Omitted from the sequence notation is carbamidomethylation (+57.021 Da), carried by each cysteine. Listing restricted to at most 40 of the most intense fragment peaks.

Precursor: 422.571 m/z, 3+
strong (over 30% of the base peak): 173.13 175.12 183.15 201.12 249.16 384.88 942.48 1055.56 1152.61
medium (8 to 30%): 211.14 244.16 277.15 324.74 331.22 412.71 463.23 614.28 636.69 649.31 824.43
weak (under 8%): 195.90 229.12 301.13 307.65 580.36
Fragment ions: {"175.12": "y1+", "183.15": "a2+", "211.14": "b2+", "249.16": "internal-LY-CO", "277.15": "internal-LY", "331.22": "y2+", "384.88": "y9+++", "463.23": "y7-NH3++", "942.48": "y7+", "1055.56": "y8+", "1152.61": "y9+"}
Shortlist:
#1 LPLYLYGDRR [99%]
PTMs: none | Formula: C59H92N16O15 | Matched intensity: 63% | Backbone bonds with an ion: 5 of 9 | Taxon: Caenorhabditis elegans | Order taken from the database: Y4-D8

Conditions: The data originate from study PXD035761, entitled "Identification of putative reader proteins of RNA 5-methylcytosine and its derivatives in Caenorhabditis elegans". The sample material stems from Caenorhabditis elegans. Conditions of this sample: material: whole worm lysate, RNA bait pulldown; time: gravid adult; medium: NGM plates with E. coli HB101. The peptides come from proteins digested with trypsin. Which instrument? Q Exactive. Where isotope peaks gave a fragment's charge, it was converted to its singly charged m/z.